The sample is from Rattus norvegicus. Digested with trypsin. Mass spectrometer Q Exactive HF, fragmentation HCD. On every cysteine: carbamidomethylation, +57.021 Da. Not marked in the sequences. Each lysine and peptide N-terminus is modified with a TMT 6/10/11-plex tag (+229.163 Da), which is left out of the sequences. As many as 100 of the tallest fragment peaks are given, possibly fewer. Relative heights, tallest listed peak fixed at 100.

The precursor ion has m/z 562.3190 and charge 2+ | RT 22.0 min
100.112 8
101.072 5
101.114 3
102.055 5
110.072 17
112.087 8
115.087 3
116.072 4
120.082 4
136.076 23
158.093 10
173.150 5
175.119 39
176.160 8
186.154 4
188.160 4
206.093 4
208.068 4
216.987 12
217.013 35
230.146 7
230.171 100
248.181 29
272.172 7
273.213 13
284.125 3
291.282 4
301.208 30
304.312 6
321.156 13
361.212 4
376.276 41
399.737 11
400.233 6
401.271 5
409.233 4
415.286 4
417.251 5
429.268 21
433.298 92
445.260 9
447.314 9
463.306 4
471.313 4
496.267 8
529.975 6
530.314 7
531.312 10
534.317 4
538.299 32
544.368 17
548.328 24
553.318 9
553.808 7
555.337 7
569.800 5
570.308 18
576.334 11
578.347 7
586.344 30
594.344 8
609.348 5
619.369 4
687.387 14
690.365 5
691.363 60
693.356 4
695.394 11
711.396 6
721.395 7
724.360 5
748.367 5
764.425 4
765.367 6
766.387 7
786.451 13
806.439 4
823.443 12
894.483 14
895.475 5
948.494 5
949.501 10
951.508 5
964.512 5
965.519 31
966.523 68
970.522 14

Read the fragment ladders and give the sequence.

The precursor ion (m/z 562.3190, charge 2+) has a neutral mass of 1122.623 Da.

y ions in order from the C-terminus, measured from water plus a proton (19.018):
y1 175.119: +156.101 = R
y ion 538.299: +363.180 = a stretch of undetermined residues
y ion 724.360: +186.061 = a gap that fits W, or A + D, or E + G (order open)
y ion 823.443: +99.083 = V
Final y -> MH+: 300.19 = A with the terminal +229.16

Here is the b series, read from the N-terminus and starting from a proton (1.007):
b1 301.208: +300.201 = A with the terminal +229.16
b3 471.313: +170.105 = a gap that fits A + V, or G + L/I (order open)
b4 586.344: +115.031 = D
b5 687.387: +101.043 = T
b6 786.451: +99.064 = V
MH+ minus water minus the last b ion: 319.17 = a gap that fits R + Y (order open)

Between the cleavages of b 471.313 and y 724.360, by the precursor mass: 71.04 = A
Between the cleavages of b 786.451 and y 175.119, by the precursor mass: 163.07 = Y

The assignment is AVADTVYR, and calculation gives its mass as 1122.624 Da.

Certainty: 99%
Fragment assignments:
ion	m/z
y_1	175.119
y_4	538.299
y_6	724.360
y_7	823.443
b_1	301.208
b_3	471.313
b_4	586.344
b_5	687.387
b_6	786.451
y_1-NH3	158.093
y_2-NH3	321.156
a_1	273.213
precursor-H2O++	553.318
precursor-NH3++	553.808
imm R-NH3	112.087
imm Y	136.076
intact tag	230.171